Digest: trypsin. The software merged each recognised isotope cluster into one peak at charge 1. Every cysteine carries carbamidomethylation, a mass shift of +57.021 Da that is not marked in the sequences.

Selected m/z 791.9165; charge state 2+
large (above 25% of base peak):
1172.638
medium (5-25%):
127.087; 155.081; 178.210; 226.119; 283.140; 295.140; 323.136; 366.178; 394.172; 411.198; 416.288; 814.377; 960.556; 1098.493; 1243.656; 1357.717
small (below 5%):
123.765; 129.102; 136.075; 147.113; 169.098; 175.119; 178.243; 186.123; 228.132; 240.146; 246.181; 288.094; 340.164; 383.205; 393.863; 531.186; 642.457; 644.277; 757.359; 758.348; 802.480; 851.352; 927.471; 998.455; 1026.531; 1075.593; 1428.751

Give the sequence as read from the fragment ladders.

The precursor is at m/z 791.9165, its charge is 2+, and its neutral mass is 1581.818 Da.

y ions in order from the C-terminus, measured from water plus a proton (19.018):
y1 147.113: +128.095 = K
y2 246.181: +99.068 = V
y4 416.288: +170.107 = a gap that could be A + V, or G + L/I
y6 642.457: +226.169 = maybe L/I + L/I
y7 802.480: +160.023 = C(+57.02)
y9 960.556: +158.076 = a gap that could be A + S, or G + T
y10 1075.593: +115.037 = D
y11 1172.638: +97.045 = P
y13 1357.717: +185.079 = a gap that could be A + N, or G + Q
y14 1428.751: +71.034 = A
Whole peptide (MH+) minus the last y ion: 154.07 = a gap that could be G + P

Start at 1.007 (a proton) and follow the b series from the N-terminus:
b2 155.081: +154.074 = a gap that could be G + P
b3 226.119: +71.038 = A
b4 340.164: +114.045 = N
b5 411.198: +71.034 = A

So far the sequence reads {154.074}ANAPD{158.076}C{226.169}{170.107}VK, with masses in place of the unread parts.

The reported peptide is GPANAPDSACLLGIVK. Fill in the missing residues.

- GP: calculated 154.074, observed 154.074
- SA: calculated 158.069, observed 158.076
- LL: calculated 226.168, observed 226.169
- GI: calculated 170.106, observed 170.107
Total: 1581.818 Da calculated, 1581.818 Da from the precursor.

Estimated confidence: 99%
Assignments:
mz,ion
147.11,y_1
246.18,y_2
416.29,y_4
642.46,y_6
802.48,y_7
960.56,y_9
1075.59,y_10
1172.64,y_11
1357.72,y_13
1428.75,y_14
155.08,b_2
226.12,b_3
340.16,b_4
411.20,b_5
129.10,y_1-H2O
323.14,b_4-NH3
394.17,b_5-NH3
127.09,a_2
383.21,a_5
169.10,int. PA
283.14,int. PAN
531.19,int. PDSAC